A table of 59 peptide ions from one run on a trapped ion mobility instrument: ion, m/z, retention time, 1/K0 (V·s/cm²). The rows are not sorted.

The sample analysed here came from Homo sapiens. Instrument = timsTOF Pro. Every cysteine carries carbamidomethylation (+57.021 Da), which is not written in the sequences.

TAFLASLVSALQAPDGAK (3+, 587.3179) RT 97.5 min; 1/K0 = 0.913
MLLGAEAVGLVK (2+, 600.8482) RT 68.8 min; 1/K0 = 0.938
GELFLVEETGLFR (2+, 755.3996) RT 91.5 min; 1/K0 = 1.047
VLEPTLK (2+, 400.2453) RT 34.2 min; 1/K0 = 0.776
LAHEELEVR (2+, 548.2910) RT 26.6 min; 1/K0 = 0.895
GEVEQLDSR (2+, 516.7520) RT 24.5 min; 1/K0 = 0.843
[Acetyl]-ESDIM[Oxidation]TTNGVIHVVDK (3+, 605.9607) RT 38.9 min; 1/K0 = 0.801
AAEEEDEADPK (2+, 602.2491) RT 14.7 min; 1/K0 = 0.895
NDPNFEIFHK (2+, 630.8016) RT 46.4 min; 1/K0 = 0.911
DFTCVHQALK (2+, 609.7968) RT 35.2 min; 1/K0 = 0.937
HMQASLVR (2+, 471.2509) RT 18.5 min; 1/K0 = 0.835
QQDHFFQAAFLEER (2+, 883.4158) RT 62.7 min; 1/K0 = 1.108
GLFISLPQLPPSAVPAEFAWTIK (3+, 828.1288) RT 108.0 min; 1/K0 = 0.973
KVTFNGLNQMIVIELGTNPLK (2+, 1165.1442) RT 92.2 min; 1/K0 = 1.282
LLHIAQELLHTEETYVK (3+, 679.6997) RT 72.2 min; 1/K0 = 0.963
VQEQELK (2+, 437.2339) RT 14.1 min; 1/K0 = 0.796
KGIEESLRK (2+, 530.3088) RT 13.8 min; 1/K0 = 0.855
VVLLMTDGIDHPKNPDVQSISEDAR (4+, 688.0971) RT 61.3 min; 1/K0 = 0.970
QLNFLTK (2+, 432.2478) RT 44.8 min; 1/K0 = 0.800
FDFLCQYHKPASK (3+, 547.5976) RT 41.4 min; 1/K0 = 0.813
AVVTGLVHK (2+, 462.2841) RT 25.9 min; 1/K0 = 0.823
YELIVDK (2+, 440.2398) RT 41.1 min; 1/K0 = 0.803
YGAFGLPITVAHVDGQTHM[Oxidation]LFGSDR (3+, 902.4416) RT 76.2 min; 1/K0 = 1.108
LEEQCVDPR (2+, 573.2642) RT 26.3 min; 1/K0 = 0.889
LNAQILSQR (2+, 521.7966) RT 39.1 min; 1/K0 = 0.870
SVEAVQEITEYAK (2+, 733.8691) RT 57.6 min; 1/K0 = 1.016
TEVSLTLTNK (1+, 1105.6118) RT 42.1 min; 1/K0 = 1.176
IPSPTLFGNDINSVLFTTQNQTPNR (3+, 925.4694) RT 93.2 min; 1/K0 = 1.081
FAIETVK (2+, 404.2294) RT 38.8 min; 1/K0 = 0.764
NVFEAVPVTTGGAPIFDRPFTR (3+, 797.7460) RT 80.9 min; 1/K0 = 0.925
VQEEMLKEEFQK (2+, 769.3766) RT 40.1 min; 1/K0 = 1.032
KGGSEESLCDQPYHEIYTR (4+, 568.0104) RT 39.2 min; 1/K0 = 0.867
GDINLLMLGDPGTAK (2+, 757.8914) RT 75.6 min; 1/K0 = 1.037
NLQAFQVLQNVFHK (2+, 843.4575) RT 82.8 min; 1/K0 = 1.133
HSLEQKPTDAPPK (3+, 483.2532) RT 16.9 min; 1/K0 = 0.857
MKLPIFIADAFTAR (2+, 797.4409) RT 87.0 min; 1/K0 = 1.091
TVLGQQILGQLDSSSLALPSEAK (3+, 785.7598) RT 90.6 min; 1/K0 = 1.065
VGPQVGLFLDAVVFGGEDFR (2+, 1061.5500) RT 107.5 min; 1/K0 = 1.244
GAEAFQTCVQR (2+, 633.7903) RT 32.1 min; 1/K0 = 0.922
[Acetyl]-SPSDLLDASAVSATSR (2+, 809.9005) RT 42.0 min; 1/K0 = 1.044
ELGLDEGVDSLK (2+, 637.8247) RT 56.9 min; 1/K0 = 1.001
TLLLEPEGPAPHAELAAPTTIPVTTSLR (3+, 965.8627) RT 81.1 min; 1/K0 = 1.078
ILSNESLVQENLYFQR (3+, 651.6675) RT 69.7 min; 1/K0 = 0.902
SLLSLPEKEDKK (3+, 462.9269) RT 33.7 min; 1/K0 = 0.763
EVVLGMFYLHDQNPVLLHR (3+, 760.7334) RT 77.7 min; 1/K0 = 0.997
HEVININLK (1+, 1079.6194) RT 40.4 min; 1/K0 = 1.255
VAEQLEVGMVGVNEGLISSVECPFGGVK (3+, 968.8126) RT 98.5 min; 1/K0 = 1.154
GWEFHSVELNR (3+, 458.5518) RT 50.8 min; 1/K0 = 0.773
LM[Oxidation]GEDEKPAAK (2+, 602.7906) RT 13.3 min; 1/K0 = 0.895
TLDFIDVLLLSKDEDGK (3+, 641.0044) RT 94.7 min; 1/K0 = 0.923
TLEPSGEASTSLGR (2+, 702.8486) RT 36.0 min; 1/K0 = 0.980
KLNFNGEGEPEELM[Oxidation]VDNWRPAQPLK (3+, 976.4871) RT 63.5 min; 1/K0 = 1.092
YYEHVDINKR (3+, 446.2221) RT 23.1 min; 1/K0 = 0.779
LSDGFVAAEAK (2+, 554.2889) RT 39.5 min; 1/K0 = 0.906
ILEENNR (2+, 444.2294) RT 15.1 min; 1/K0 = 0.802
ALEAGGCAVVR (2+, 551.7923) RT 31.2 min; 1/K0 = 0.882
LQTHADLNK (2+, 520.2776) RT 15.7 min; 1/K0 = 0.863
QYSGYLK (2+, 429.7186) RT 25.8 min; 1/K0 = 0.818
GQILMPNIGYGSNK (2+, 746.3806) RT 59.0 min; 1/K0 = 1.010